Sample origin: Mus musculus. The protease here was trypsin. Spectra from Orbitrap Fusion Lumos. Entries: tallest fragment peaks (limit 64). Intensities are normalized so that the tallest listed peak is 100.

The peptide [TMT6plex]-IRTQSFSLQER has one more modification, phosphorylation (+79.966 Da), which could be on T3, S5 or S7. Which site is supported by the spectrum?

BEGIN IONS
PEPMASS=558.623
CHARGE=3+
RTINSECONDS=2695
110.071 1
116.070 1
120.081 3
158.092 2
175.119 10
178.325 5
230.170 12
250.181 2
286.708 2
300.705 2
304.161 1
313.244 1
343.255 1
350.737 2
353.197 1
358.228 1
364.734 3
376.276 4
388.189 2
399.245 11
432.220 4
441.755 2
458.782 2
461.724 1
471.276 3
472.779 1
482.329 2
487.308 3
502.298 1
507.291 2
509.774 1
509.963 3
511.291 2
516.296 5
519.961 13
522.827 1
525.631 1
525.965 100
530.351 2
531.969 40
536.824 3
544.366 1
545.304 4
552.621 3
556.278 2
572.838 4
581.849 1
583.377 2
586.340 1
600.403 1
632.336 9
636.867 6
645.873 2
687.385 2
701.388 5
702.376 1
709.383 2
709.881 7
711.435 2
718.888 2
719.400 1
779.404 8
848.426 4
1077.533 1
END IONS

Placement on S5 fits b3^2+ at 300.705, b4^2+ at 364.734 and b3 at 600.403; placement on T3 does not. Modification at S5 explains y5 at 632.336 and y6 at 779.404; modification at S7 does not. Modified at S5: [TMT6plex]-IRTQS[Phospho]FSLQER.

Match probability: 99%
Assigned peaks: 120.081 is Imm-F | 158.092 is y1-NH3 | 175.119 is y1 | 230.170 is intact tag | 250.181 is b2^2+ | 300.705 is b3^2+ | 304.161 is y2 | 343.255 is b1 | 364.734 is b4^2+ | 399.245 is b5-H3PO4^2+ | 432.220 is y3 | 472.779 is b6-H3PO4^2+ | 482.329 is b2-NH3 | 516.296 is b7-H3PO4^2+ | 525.965 is prec-H3PO4^3+ | 545.304 is y4 | 552.621 is prec-H2O^3+ | 556.278 is b7-H2O^2+ | 572.838 is b8-H3PO4^2+ | 583.377 is b3-NH3 | 600.403 is b3 | 632.336 is y5 | 636.867 is b9-H3PO4^2+ | 701.388 is b10-H3PO4^2+ | 711.435 is b4-NH3 | 779.404 is y6 | 848.426 is y7-H3PO4 | 1077.533 is y9-H3PO4